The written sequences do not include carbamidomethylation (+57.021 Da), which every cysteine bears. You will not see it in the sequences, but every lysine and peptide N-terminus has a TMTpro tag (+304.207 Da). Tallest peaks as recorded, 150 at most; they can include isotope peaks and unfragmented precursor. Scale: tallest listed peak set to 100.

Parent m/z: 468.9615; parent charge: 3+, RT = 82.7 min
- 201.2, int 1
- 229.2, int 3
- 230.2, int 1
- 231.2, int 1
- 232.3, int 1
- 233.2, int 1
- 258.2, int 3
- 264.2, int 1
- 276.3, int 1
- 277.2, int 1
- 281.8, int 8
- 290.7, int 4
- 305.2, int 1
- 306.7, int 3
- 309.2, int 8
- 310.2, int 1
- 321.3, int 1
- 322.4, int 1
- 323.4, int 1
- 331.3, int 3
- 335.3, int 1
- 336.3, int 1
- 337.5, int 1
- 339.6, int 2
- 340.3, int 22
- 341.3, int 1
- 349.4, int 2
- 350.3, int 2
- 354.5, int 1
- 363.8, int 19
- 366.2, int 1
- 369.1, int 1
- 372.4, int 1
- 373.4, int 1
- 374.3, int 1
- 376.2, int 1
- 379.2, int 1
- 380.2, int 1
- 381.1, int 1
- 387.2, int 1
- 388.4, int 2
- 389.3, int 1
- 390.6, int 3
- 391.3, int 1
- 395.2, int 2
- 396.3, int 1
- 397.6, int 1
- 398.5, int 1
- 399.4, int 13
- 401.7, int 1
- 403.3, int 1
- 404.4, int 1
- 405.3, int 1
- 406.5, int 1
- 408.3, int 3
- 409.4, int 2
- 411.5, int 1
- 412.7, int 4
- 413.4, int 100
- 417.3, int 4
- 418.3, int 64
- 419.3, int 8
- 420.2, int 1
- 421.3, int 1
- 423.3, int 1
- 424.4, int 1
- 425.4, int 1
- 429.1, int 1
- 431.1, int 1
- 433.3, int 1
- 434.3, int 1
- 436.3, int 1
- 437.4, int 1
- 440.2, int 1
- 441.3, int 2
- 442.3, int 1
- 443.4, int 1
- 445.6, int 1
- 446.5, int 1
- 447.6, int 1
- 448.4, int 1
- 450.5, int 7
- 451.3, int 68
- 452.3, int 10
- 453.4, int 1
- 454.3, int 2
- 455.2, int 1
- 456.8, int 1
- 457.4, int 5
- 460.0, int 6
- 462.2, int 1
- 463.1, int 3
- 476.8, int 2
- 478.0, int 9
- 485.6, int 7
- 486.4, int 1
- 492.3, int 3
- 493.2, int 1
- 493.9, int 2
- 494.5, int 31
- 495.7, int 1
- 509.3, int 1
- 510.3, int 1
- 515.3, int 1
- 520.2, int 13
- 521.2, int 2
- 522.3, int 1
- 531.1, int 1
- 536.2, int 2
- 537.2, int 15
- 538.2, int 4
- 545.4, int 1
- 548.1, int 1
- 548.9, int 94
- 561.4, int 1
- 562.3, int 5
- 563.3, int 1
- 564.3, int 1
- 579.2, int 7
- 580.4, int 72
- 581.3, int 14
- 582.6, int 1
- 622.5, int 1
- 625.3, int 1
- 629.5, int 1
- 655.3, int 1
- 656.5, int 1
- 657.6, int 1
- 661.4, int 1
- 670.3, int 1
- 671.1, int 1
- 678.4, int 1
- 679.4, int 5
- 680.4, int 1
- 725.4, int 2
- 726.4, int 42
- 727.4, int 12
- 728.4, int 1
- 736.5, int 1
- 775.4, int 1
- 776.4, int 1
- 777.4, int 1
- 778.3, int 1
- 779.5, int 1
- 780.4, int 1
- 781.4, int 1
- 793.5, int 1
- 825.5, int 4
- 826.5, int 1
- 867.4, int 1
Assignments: 290.7 -> y2(2+) | 340.3 -> y3(2+) | 363.8 -> b4(2+) | 413.4 -> b5(2+) | 418.3 -> b1 | 419.3 -> b1 iso1 | 451.3 -> y1 | 452.3 -> y1 iso1 | 478.0 -> b6(2+) | 494.5 -> y6(2+) | 562.3 -> y2-H2O | 563.3 -> y2-H2O iso1 | 580.4 -> y2 | 581.3 -> y2 iso1 | 679.4 -> y3 | 680.4 -> y3 iso1 | 726.4 -> b4 | 727.4 -> b4 iso1 | 825.5 -> b5 | 826.5 -> b5 iso1
Peptide: IPPNVEK, near certain, 99%
Mods: only the fixed ones
Chemical formula: C52[13C]14H111N11[15N]4O17
Explained intensity: 61%
Bonds covered: 4 of 6
Taxon: Homo sapiens
Measured neutral mass: 1403.863 Da
Order not shown by the fragments: P2-N4

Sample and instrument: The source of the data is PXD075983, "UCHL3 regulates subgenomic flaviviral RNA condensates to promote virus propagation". The specimen is from Homo sapiens. Experimental condition: strain: HEK293; material: streptavidin pulldown of cell lysate; extract: biotinylated proteins (BASU proximity labelling, streptavidin enrichment); mixed conditions: ZIKV sfRNA-BoxB or control RNA motif, Zika virus or mock infection. Digestion of the proteins employed trypsin. Instrument: Q Exactive HF (fragmentation by CID). MS2 resolution: low (0.5 m/z tolerance).